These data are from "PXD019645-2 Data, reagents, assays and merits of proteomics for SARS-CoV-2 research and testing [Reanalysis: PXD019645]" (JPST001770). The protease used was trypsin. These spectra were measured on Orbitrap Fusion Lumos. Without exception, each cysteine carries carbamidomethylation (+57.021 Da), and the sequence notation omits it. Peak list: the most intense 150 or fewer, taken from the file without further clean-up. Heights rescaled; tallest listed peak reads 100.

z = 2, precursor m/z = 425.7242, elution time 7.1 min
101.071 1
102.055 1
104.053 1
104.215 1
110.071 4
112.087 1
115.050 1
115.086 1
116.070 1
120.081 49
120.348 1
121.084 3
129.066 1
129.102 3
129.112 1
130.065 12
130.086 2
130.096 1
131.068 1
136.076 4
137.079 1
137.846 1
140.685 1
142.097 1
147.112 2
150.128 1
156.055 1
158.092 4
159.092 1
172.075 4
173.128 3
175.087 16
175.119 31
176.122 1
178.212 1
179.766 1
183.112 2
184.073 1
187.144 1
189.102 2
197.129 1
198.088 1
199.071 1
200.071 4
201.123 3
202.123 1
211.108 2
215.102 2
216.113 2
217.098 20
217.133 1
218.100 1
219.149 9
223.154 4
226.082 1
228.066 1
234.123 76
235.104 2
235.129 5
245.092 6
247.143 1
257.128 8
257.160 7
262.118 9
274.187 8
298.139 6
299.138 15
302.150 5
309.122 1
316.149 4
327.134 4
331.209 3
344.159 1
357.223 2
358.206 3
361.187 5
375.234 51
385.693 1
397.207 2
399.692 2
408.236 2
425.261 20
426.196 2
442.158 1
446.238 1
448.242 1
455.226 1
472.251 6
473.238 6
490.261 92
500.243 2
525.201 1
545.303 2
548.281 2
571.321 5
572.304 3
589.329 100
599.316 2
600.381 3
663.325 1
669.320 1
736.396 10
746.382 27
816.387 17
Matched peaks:
y1 +R	175.12
y2 +V	274.19
y3 +T	375.23
y4 +D	490.26
y5 +V	589.33
y6 +F	736.40
b2 +NF	262.12
b3 +V	361.19
y1-17	158.09
y2-17	257.16
y3-18	357.22
y3-17	358.21
y4-18	472.25
y4-17	473.24
y5-18	571.32
y5-17	572.30
b2-17	245.09
b3-17	344.16
a2	234.12
internal TV-28	173.13
internal TV-18	183.11
internal TV	201.12
internal VD	215.10
internal FV-28	219.15
internal FV	247.14
internal VDT-18	298.14
internal VDT	316.15
imm(R-17)	112.09
imm(F)	120.08
imm(R)	129.11
imm(F) iso1	121.08
y1 iso1	176.12
a2 iso1	235.13
Proposed peptide: NFVDTVR [high, 99%]
Monoisotopic mass: 849.4345 Da
Mass error: -0.7 ppm
Explained intensity: 69%
Cleavages seen: 6 of 6
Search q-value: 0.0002
Precursor neutral mass: 849.434 Da
Residues the ladder does not order: none